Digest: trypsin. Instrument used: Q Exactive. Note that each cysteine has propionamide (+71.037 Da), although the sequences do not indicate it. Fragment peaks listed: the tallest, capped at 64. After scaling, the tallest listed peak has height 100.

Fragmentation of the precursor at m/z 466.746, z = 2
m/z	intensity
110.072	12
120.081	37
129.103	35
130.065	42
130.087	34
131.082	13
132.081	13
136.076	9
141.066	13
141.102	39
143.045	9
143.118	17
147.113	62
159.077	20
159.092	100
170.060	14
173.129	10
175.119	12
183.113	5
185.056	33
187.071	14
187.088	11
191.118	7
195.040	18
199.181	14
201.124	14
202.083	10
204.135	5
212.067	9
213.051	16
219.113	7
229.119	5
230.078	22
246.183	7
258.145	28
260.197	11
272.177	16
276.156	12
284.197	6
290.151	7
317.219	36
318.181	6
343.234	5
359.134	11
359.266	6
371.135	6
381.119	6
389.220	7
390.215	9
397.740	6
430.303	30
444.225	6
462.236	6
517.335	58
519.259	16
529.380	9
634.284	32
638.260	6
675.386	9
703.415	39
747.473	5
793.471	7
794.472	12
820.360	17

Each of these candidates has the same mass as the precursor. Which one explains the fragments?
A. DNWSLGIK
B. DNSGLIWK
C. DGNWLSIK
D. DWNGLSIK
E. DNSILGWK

DNWSLGIK, choice A. Ion types: b and y; matched: 7 for A, 3 for B, 2 for C, 3 for D and 4 for E.

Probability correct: 0.99
Fragment annotation: 147.113: y1; 260.197: y2; 317.219: y3; 430.303: y4; 517.335: y5; 703.415: y6; 230.078: b2; 129.103: y1-18; 130.087: y1-17; 212.067: b2-18; 213.051: b2-17; 202.083: a2; 258.145: internal SLG; 284.197: internal LGI; 444.225: internal WSLG; 159.092: Imm-W